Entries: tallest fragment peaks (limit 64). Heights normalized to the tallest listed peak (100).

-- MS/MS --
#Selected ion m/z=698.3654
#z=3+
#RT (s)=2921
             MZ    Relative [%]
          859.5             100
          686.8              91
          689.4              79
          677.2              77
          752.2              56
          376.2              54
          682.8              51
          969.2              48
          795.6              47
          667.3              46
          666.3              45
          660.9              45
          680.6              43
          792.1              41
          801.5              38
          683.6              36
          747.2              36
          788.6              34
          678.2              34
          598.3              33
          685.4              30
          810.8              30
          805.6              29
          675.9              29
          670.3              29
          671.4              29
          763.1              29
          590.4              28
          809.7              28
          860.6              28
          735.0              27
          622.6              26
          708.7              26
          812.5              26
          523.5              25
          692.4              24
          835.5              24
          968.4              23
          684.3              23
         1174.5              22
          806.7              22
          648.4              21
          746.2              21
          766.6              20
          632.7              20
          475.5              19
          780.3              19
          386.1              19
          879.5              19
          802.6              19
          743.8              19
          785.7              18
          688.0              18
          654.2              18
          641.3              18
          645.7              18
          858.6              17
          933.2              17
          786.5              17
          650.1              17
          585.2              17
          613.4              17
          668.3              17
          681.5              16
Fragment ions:
| m/z | ion |
|---|---|
| 376.2 | y1 |
| 590.4 | y3 or a3 |
| 677.2 | y4 |
| 678.2 | y4 isotope |
| 692.4 | precursor-H2O+++ |
| 708.7 | b9++ |
| 747.2 | b4 |
| 752.2 | b10++ |
| 805.6 | y5 |
| 809.7 | b11++ |
| 859.5 | b12++ |
| 1174.5 | b7 |
Peptide call: [TMT6plex]-QFLEC[Nethylmaleimide]AQNQSDVK[TMT6plex] (prob. 0.99)
Formula: C85[13C]8H147N21[15N]2O29S
Backbone bonds with an ion: 7 of 12
Stretches of unproven order: Q1-E4, C5-Q7

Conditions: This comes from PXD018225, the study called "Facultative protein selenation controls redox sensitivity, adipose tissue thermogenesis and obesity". Source organism: Mus musculus. The peptides come from proteins digested with trypsin. Data were collected with CID fragmentation on LTQ Orbitrap Velos. Expect fragment mass errors of up to 0.5 m/z.